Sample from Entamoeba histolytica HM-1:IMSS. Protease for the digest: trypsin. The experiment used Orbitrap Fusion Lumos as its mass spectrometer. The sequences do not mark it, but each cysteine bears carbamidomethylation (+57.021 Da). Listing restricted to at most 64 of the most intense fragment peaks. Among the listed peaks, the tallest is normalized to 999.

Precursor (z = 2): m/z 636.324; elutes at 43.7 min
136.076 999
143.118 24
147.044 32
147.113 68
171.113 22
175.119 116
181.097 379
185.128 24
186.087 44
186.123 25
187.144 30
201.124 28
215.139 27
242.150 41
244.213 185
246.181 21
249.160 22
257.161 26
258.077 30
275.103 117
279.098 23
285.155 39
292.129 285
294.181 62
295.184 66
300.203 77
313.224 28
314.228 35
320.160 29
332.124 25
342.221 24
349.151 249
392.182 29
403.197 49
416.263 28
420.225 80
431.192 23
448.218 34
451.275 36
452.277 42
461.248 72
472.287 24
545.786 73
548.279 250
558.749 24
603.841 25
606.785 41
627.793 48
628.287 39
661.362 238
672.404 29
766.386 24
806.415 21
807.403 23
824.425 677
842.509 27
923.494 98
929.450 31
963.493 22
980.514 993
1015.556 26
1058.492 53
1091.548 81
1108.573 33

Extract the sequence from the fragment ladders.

Converting the precursor at m/z 636.324 (2+) to neutral mass gives 1270.633 Da.

y ions in order from the C-terminus, measured from water plus a proton (19.018):
y1 175.119: +156.101 = R
y(n) 461.248: +286.129 = residues left unassigned
y(n) 548.279: +87.031 = S
y(n) 661.362: +113.083 = L/I
y(n) 824.425: +163.063 = Y
y(n) 923.494: +99.069 = V
y(n) 980.514: +57.020 = G
y(n) 1108.573: +128.059 = Q
What is left from the last y ion to MH+: 163.07 = Y

b series | from N-terminus | start H+ (1.007):
b2 292.129: +291.122 = maybe Q + Y; order not shown
b3 349.151: +57.022 = G
b4 448.218: +99.067 = V

Sequence with mass gaps: YQGVYLS[286.129 Da]R. Mass does not tell L from I, so L stands for either.

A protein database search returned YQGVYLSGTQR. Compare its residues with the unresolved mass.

286.129 Da is GTQ, whose residues add up to 286.128.
Peptide mass: 1270.631 Da (calculated).

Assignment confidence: very high
Fragment assignments: 136.076 -> Y immonium | 175.119 -> y_1 | 186.087 -> int QG | 201.124 -> int LS | 275.103 -> b_2-NH3 | 285.155 -> int QGV | 292.129 -> b_2 | 320.160 -> int GVY | 332.124 -> b_3-NH3 | 349.151 -> b_3 | 420.225 -> a_4 | 431.192 -> b_4-NH3 | 448.218 -> b_4 | 461.248 -> y_4 | 545.786 -> y_10-H2O²⁺ | 548.279 -> y_5 | 661.362 -> y_6 | 806.415 -> y_7-H2O | 807.403 -> y_7-NH3 | 824.425 -> y_7 | 923.494 -> y_8 | 963.493 -> y_9-NH3 | 980.514 -> y_9 | 1091.548 -> y_10-NH3 | 1108.573 -> y_10